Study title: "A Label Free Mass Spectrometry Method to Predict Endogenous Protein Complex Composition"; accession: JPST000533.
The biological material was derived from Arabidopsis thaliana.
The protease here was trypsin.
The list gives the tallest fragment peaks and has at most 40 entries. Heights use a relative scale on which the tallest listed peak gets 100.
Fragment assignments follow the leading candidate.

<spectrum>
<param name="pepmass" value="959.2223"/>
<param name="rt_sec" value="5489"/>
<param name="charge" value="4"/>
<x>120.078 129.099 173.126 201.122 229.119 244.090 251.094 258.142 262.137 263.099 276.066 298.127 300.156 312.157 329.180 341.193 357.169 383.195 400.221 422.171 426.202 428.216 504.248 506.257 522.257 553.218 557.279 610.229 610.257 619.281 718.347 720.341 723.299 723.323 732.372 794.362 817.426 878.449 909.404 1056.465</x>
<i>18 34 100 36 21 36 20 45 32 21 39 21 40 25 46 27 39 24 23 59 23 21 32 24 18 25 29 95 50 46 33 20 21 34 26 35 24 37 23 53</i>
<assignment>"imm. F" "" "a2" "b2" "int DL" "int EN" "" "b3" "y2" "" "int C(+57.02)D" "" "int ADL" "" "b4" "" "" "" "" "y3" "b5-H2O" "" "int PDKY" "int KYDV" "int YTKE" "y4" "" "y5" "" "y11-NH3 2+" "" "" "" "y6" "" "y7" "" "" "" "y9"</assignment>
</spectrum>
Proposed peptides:
1. SLGADLAIDYTKENIEDLPDKYDVVFDAIGMC(+57.02)DK [0.90]
Formula: C168H261N39O59S2; Bonds covered: 10 of 33; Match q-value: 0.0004; Neutral mass: 3832.860 Da; Order taken from the database: S1-L2, D5-V25, F26-D27, D33-K34